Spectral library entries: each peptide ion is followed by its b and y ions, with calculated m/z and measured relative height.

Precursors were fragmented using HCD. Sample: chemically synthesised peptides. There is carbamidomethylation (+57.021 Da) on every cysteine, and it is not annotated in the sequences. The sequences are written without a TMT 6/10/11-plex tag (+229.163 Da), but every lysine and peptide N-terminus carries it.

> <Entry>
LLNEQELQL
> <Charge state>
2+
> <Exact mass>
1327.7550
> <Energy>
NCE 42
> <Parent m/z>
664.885
MZ	rel. int.	label
132.102	0.14	y1
260.160	0.09	y2
343.254	0.92	b1
456.338	0.77	b2
570.381	1.00	b3
699.424	0.82	b4
827.482	0.70	b5
956.525	0.62	b6
1069.609	0.04	b7

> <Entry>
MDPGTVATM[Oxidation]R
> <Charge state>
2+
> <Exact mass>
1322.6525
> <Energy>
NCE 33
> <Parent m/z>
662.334
MZ	rel. int.	label
175.119	0.12	y1
361.211	0.10	b1
476.238	1.00	b2
494.239	0.01	y4
731.360	0.05	b5
830.428	0.06	b6
848.429	0.21	y8
901.465	0.05	b7
963.456	0.01	y9
1002.513	0.03	b8

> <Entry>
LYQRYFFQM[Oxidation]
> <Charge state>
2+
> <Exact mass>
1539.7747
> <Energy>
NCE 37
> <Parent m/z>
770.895
MZ	rel. int.	label
166.053	0.17	y1
294.112	0.06	y2
343.254	0.62	b1
395.742	0.44	b4++
441.180	0.04	y3
477.274	0.16	b5++
506.318	0.45	b2
550.808	0.49	b6++
624.342	0.73	b7++
634.376	0.39	b3
688.372	1.00	b8++
790.477	0.08	b4
953.541	0.06	b5
1035.472	0.04	y7
1100.609	0.14	b6
1198.535	0.09	y8

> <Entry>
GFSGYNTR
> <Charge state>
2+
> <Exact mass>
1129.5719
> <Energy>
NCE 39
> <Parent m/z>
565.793
MZ	rel. int.	label
175.119	1.00	y1
276.167	0.19	y2
287.192	0.31	b1
390.210	0.06	y3
434.260	0.22	b2
521.292	0.21	b3
553.273	0.04	y4
578.314	0.78	b4
610.294	0.09	y5
697.326	0.15	y6
741.377	0.41	b5
844.395	0.10	y7
855.420	0.33	b6